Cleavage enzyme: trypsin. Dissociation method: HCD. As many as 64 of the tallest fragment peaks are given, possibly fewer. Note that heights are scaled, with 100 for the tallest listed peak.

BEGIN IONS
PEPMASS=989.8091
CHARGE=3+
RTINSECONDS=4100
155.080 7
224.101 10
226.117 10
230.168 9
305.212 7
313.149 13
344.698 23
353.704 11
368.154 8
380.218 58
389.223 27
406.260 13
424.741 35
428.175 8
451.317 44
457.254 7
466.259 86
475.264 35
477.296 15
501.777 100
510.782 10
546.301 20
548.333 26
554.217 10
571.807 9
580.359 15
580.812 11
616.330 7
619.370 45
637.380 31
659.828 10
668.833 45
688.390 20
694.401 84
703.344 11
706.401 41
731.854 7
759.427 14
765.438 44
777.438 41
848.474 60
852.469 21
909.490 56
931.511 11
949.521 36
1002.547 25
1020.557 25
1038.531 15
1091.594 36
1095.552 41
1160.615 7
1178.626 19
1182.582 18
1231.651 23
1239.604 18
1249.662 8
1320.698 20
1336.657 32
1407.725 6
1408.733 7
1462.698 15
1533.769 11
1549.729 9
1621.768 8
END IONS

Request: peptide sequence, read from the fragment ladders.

The precursor at m/z 989.8091 with charge 3+ has a neutral mass of 2966.405 Da.

From a start of water plus a proton (19.018), the y ions read from the C-terminal end:
y1 451.317: +432.299 = K(+304.21)
y2 580.359: +129.042 = E
y3 637.380: +57.021 = G
y4 694.401: +57.021 = G
y5 765.438: +71.037 = A
y6 852.469: +87.031 = S
y7 909.490: +57.021 = G
y8 1038.531: +129.041 = E
y9 1095.552: +57.021 = G
y10 1182.582: +87.030 = S
y11 1239.604: +57.022 = G
y12 1336.657: +97.053 = P
How far from the last y ion to MH+? 1630.76 = a gap, not read here

b series, N-terminal residue first, counted from a proton (1.007):
b1 406.260: +405.253 = T with the terminal +304.21
b2 477.296: +71.036 = A
b3 548.333: +71.037 = A
b4 619.370: +71.037 = A
b5 706.401: +87.031 = S
b6 777.438: +71.037 = A
b7 848.474: +71.036 = A
b8 949.521: +101.047 = T
b9 1020.557: +71.036 = A
b10 1091.594: +71.037 = A
b11 1178.626: +87.032 = S
b12 1249.662: +71.036 = A
b13 1320.698: +71.036 = A
b14 1407.725: +87.027 = S

From b 1407.725, y 1336.657 and the neutral mass: 224.04 = a gap, not read here

Combined: (tmtpro)-TAAASAATAASAAS[224.04 Da]PGSGEGSAGGEK(tmtpro). These steps give only the mass of each gap.

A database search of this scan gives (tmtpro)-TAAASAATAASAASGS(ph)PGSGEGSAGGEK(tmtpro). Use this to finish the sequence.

224.04 Da is GS(ph), whose residues add up to 224.020.
Peptide mass: 2966.412 Da (calculated).

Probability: 0.95
Peak identities: 694.40 -> y4, 848.47 -> b7, 909.49 -> y7, 668.83 -> y12²⁺, 619.37 -> b4, 451.32 -> y1, 765.44 -> y5, 1095.55 -> y9, 706.40 -> b5, 777.44 -> b6, 1091.59 -> b10, 949.52 -> b8, 1336.66 -> y12, 637.38 -> y3, 548.33 -> b3, 1002.55 -> b9-H2O, 1020.56 -> b9, 1231.65 -> b12-H2O, 852.47 -> y6, 1320.70 -> b13, 688.39 -> b5-H2O, 1178.63 -> b11, 1239.60 -> y11, 1182.58 -> y10, 1462.70 -> y14-H3PO4, 477.30 -> b2, 580.36 -> y2, 1038.53 -> y8, 759.43 -> b6-H2O, 406.26 -> b1, 1533.77 -> b16-H3PO4, 931.51 -> b8-H2O, 703.34 -> y13-H3PO4²⁺, 659.83 -> y12-H2O²⁺, 1549.73 -> y15-H3PO4, 1249.66 -> b12, 428.18 -> int. PGSGE, 731.85 -> y14-H3PO4²⁺, 1160.62 -> b11-H2O, 155.08 -> int. PG, 305.21 -> intact tag, 1408.73 -> b14 isotope, 1407.73 -> b14